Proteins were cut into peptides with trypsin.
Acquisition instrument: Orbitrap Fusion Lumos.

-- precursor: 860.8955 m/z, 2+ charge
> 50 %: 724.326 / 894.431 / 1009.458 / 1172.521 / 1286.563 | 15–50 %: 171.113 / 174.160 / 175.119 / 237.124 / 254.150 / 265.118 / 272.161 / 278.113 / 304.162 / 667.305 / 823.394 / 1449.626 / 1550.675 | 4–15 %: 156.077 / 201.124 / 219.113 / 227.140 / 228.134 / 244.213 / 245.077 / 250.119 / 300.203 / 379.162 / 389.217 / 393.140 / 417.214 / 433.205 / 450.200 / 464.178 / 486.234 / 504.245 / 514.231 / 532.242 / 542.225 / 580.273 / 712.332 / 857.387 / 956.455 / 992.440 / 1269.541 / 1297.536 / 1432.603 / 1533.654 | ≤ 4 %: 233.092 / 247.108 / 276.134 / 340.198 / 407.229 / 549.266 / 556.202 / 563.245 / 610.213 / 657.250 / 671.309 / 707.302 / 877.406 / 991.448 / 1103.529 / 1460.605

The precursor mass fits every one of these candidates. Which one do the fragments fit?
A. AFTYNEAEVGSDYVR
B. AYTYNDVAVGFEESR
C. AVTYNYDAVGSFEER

Option C, AVTYNYDAVGSFEER. Matched b and y ions per candidate: 2 for A, 5 for B and 17 for C.

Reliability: very strong
Assigned peaks: b2 at 171.113, y1 at 175.119, int. VT at 201.124, int. AVG at 228.134, int. TY-CO at 237.124, int. TY-H2O at 247.108, int. YN-CO at 250.119, b3-H2O at 254.150, int. TY at 265.118, b3 at 272.161, int. YN at 278.113, y2 at 304.162, int. TYN at 379.162, int. NYD at 393.140, b4-H2O at 417.214, y3 at 433.205, int. NYDA at 464.178, b5-NH3 at 532.242, int. TYNY at 542.225, b5 at 549.266, int. YNYD at 556.202, y4-NH3 at 563.245, y4 at 580.273, y5 at 667.305, y6-NH3 at 707.302, b6 at 712.332, y6 at 724.326, y7 at 823.394, y8-NH3 at 877.406, y8 at 894.431, y9-H2O at 991.448, y9-NH3 at 992.440, y9 at 1009.458, y10 at 1172.521, y11-NH3 at 1269.541, y11 at 1286.563, y12-NH3 at 1432.603, y12 at 1449.626, y13-NH3 at 1533.654, y13 at 1550.675